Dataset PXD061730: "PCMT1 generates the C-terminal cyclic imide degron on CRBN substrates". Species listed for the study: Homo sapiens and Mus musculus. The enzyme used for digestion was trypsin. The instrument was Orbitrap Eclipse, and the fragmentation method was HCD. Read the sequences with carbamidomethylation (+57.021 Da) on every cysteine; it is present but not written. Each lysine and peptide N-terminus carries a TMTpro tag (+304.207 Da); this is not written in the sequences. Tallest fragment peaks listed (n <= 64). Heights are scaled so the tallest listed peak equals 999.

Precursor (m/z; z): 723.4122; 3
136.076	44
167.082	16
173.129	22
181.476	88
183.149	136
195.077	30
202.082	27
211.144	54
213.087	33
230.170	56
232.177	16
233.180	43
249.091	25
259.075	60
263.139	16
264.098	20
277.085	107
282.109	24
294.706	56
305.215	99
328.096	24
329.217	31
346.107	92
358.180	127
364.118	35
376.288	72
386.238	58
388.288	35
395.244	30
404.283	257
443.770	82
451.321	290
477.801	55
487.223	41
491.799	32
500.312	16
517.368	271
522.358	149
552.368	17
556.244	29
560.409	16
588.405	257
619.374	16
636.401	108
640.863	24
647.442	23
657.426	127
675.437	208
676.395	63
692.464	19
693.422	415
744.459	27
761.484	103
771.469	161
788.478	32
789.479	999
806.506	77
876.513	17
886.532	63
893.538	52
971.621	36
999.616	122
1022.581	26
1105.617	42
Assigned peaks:
451.321,y1 +K
522.358,y2 +A
636.401,y3 +N
693.422,y4 +G
806.506,y5 +I
893.538,y6 +S
1022.581,y7 +E
404.283,b1 +V
517.368,b2 +L
588.405,b3 +A
675.437,b4 +S
789.479,b5 +N
886.532,b6 +P
999.616,b7 +I
619.374,y3-NH3
676.395,y4-NH3
395.244,y5-NH3++
876.513,y6-NH3
1105.617,y8-CH4SO
657.426,b4-H2O
771.469,b5-H2O
376.288,a1
560.409,a3
647.442,a4
761.484,a5
971.621,a7
183.149,internal PI-CO
202.082,internal SN
211.144,internal PI
249.091,internal M[Oxidation]E-CO
259.075,internal M[Oxidation]E-H2O
277.085,internal M[Oxidation]E
346.107,internal M[Oxidation]ES-H2O
358.180,internal PIM[Oxidation]
364.118,internal M[Oxidation]ES
487.223,internal PIM[Oxidation]E
305.215,cleaved tag
Proposed sequence: VLASNPIM[Oxidation]ESIGNAK 0.99
Formula: C82[13C]14H164N20[15N]4O29S; Monoisotopic mass: 2167.2168 Da; Precursor mass error: -0.9 ppm; Explained intensity: 84%; Bond coverage: 14 of 14; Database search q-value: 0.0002; Precursor neutral mass: 2167.215 Da; Stretches of unproven order: none